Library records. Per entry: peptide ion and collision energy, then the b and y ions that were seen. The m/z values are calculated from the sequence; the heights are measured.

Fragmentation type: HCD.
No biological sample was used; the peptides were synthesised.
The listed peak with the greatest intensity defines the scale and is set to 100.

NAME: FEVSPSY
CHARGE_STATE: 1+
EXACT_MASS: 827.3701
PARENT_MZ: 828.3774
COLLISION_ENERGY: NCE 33
#	m/z	INTENSITY	annotation
1	182.081	6	y1
2	269.113	30	y2
3	277.118	52	b2
4	366.166	100	y3
5	376.187	11	b3
6	453.198	25	y4
7	463.219	7	b4

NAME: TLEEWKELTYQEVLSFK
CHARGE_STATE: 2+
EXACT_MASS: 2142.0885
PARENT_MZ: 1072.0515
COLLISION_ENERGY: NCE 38
#	m/z	INTENSITY	annotation
1	147.113	39	y1
2	215.139	100	b2
3	294.181	53	y2
4	344.182	56	b3
5	381.213	70	y3
6	473.224	41	b4
7	494.297	57	y4
8	593.366	18	y5
9	659.304	16	b5
10	722.408	13	y6
11	742.903	3	y12++
12	775.872	10	b12++
13	787.398	3	b6
14	850.467	10	y7
15	916.441	28	b7
16	1013.530	12	y8
17	1029.525	12	b8
18	1114.578	21	y9
19	1130.573	4	b9
20	1227.662	14	y10
21	1356.705	17	y11

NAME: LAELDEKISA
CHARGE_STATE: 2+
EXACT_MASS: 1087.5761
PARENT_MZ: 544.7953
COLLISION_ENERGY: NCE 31
#	m/z	INTENSITY	annotation
1	177.087	39	y2
2	185.128	100	b2
3	314.171	48	b3
4	418.266	32	y4
5	547.309	24	y5
6	662.336	37	y6
7	775.420	30	y7
8	799.420	20	b7
9	904.462	40	y8
10	975.499	25	y9

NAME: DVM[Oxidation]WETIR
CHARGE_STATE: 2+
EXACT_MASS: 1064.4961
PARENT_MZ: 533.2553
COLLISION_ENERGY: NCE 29
#	m/z	INTENSITY	annotation
1	175.119	10	y1
2	215.103	30	b2
3	288.203	5	y2
4	362.138	27	b3
5	389.251	25	y3
6	426.208	30	y6++
7	475.742	2	y7++
8	518.293	42	y4
9	548.217	2	b4
10	704.373	100	y5
11	851.408	51	y6

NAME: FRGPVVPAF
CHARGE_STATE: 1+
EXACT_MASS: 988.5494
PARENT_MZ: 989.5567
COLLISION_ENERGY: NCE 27
#	m/z	INTENSITY	annotation
1	304.177	18	b2
2	334.176	43	y3
3	361.198	20	b3
4	433.245	18	y4
5	557.319	14	b5
6	656.388	51	b6
7	686.387	18	y7
8	824.478	31	b8
9	842.488	100	y8

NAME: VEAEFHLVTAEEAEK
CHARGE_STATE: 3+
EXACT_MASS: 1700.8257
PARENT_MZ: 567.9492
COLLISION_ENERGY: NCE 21
#	m/z	INTENSITY	annotation
1	229.118	33	b2
2	300.155	2	b3
3	357.166	1	b6++
4	413.708	4	b7++
5	463.243	4	b8++
6	563.791	1	y10++
7	605.278	1	y5
8	637.325	5	y11++
9	676.315	2	y6
10	701.846	6	y12++
11	737.365	100	y13++
12	777.362	8	y7
13	778.367	3	b14++
14	801.886	28	y14++
15	826.409	1	b7
16	876.431	4	y8

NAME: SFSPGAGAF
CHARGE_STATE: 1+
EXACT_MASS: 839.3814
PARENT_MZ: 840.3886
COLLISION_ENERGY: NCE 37
#	m/z	INTENSITY	annotation
1	166.086	31	y1
2	235.108	36	b2
3	237.123	22	y2
4	294.145	8	y3
5	322.140	15	b3
6	365.182	7	y4
7	422.203	7	y5
8	476.214	2	b5
9	519.256	100	y6
10	547.251	2	b6
11	606.288	6	y7

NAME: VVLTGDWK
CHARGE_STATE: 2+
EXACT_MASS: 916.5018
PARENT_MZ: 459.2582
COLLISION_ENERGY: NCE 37
#	m/z	INTENSITY	annotation
1	147.113	20	y1
2	199.144	48	b2
3	312.228	2	b3
4	333.192	100	y2
5	448.219	10	y3
6	505.241	25	y4
7	606.288	45	y5
8	719.372	49	y6
9	818.441	9	y7

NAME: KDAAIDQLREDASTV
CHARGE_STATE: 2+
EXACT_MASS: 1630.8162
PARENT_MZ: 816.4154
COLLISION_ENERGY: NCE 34
#	m/z	INTENSITY	annotation
1	118.086	8	y1
2	219.134	36	y2
3	244.129	74	b2
4	306.166	3	y3
5	315.166	55	b3
6	386.203	41	b4
7	499.287	29	b5
8	506.283	2	b9++
9	570.804	3	b10++
10	614.314	31	b6
11	628.318	36	b11++
12	663.836	16	b12++
13	707.352	24	b13++
14	742.373	6	b7
15	757.876	16	b14++
16	777.374	24	y7
17	855.457	5	b8
18	890.458	24	y8
19	1011.558	5	b9
20	1018.516	68	y9
21	1133.543	100	y10
22	1140.601	2	b10
23	1246.627	47	y11
24	1255.628	10	b11
25	1317.664	25	y12
26	1326.665	5	b12
27	1388.702	22	y13
28	1413.697	3	b13
29	1503.729	7	y14

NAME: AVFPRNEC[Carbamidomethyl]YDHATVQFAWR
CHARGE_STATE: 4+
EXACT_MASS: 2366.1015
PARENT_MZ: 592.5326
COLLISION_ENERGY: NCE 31
#	m/z	INTENSITY	annotation
1	171.113	33	b2
2	175.119	15	y1
3	318.181	3	b3
4	361.198	16	y2
5	432.235	27	y3
6	558.291	12	y9++
7	579.304	47	y4
8	683.983	47	y16+++
9	695.304	7	b11++
10	707.362	27	y5
11	730.822	5	b12++
12	733.006	100	y17+++
13	766.029	5	y18+++
14	777.351	3	y12++
15	781.346	8	b13++
16	806.431	16	y6
17	830.880	3	b14++
18	894.910	4	b15++
19	907.478	41	y7
20	968.444	1	b16++
21	978.516	26	y8
22	1115.574	3	y9

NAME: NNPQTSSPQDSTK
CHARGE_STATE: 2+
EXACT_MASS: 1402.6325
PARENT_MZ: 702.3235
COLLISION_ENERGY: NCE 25
#	m/z	INTENSITY	annotation
1	229.093	13	b2
2	335.193	3	y3
3	450.219	1	y4
4	555.252	1	b5
5	588.281	100	y11++
6	645.302	4	y12++
7	675.331	9	y6
8	762.363	9	y7
9	849.395	12	y8
10	950.443	12	y9
11	1078.501	3	y10
12	1175.554	25	y11

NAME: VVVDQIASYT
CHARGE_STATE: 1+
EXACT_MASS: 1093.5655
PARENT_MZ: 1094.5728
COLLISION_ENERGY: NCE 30
#	m/z	INTENSITY	annotation
1	199.144	81	b2
2	283.129	4	y2
3	298.213	35	b3
4	413.239	42	b4
5	441.198	4	y4
6	541.298	100	b5
7	654.382	56	b6
8	682.341	2	y6
9	725.419	15	b7
10	812.451	7	b8